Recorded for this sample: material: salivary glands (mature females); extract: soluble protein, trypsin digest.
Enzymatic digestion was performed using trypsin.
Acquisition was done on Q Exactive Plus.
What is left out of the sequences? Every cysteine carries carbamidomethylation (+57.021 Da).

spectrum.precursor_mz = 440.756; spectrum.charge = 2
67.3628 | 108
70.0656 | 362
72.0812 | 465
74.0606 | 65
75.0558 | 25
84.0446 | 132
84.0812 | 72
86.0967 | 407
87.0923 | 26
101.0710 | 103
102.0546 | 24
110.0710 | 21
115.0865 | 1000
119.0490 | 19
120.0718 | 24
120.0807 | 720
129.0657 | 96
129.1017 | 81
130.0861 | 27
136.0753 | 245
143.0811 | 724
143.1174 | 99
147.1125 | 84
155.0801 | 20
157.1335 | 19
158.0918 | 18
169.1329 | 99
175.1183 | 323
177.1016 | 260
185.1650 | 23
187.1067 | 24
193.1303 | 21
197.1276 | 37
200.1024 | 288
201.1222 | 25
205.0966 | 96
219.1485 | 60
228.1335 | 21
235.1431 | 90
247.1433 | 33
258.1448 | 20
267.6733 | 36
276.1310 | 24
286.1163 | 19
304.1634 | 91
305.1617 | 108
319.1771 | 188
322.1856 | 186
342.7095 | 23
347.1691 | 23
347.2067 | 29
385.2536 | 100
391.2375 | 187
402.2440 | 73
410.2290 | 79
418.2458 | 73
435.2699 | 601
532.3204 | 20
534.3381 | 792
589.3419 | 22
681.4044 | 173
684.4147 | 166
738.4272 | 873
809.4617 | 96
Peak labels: 175.1183 y(1) +R; 322.1856 y(2) +F; 435.2699 y(3) +I; 534.3381 y(4) +V; 267.6733 y(4)++; 681.4044 y(5) +F; 738.4272 y(6) +G; 809.4617 y(7) +A; 143.0811 b(2) +AA; 200.1024 b(3) +G; 347.1691 b(4) +F; 158.0918 y(1)-NH3; 305.1617 y(2)-NH3; 418.2458 y(3)-NH3; 115.0865 a(2); 319.1771 a(4); 101.0710 internal-AG-CO; 129.0657 internal-AG; 177.1016 internal-GF-CO; 205.0966 internal-GF; 219.1485 internal-FV-CO; 247.1433 internal-FV; 276.1310 internal-AGF; 304.1634 internal-GFV; 72.0812 Imm-V; 86.0967 Imm-L/I; 120.0807 Imm-F
Candidate: AAGFVIFR, 99%
Mods: none
Theoretical neutral mass: 879.4967 Da
Matched intensity: 76%
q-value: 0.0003
Measured neutral mass: 879.497 Da